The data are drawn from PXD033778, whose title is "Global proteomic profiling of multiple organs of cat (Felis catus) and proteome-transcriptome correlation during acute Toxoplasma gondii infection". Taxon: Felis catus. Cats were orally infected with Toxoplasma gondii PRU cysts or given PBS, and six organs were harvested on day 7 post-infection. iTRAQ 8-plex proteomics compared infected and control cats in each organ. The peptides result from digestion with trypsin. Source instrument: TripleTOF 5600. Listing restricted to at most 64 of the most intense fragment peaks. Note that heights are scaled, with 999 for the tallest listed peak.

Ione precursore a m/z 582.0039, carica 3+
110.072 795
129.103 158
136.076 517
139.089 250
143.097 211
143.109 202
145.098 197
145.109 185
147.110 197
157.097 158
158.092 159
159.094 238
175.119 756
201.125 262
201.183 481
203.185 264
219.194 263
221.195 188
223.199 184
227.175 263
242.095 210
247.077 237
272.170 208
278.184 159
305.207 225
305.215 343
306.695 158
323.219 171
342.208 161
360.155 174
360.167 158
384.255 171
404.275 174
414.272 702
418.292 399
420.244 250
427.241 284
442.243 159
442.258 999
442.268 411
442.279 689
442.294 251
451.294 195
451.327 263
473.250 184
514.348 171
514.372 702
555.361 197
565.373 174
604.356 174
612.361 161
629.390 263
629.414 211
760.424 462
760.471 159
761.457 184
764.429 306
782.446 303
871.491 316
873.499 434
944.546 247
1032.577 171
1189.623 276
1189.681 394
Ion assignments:
* 175.119 = y1 +R
* 514.372 = y4 +LLL
* 629.390 = y5 +D
* 760.424 = y6 +M
* 944.546 = y8 +AI
* 1189.681 = y11 +GTS
* 442.268 = b1 +[iTRAQ8plex]-H
* 555.361 = b2 +I
* 278.184 = b2^2+
* 306.695 = b3^2+ +G
* 871.491 = b6 +TSA
* 158.092 = y1-NH3
* 384.255 = y3-NH3
* 612.361 = y5-NH3
* 782.446 = b5-H2O
* 427.241 = b6-H2O^2+
* 414.272 = a1
* 110.072 = imm(H)
* 305.215 = intact tag
Candidate: [iTRAQ8plex]-HIGTSAIMDLLLR
Match probability: 50%
Other candidates: [iTRAQ8plex]-HIGTSALMDLLLR, 50%
Measured neutral mass: 1742.990 Da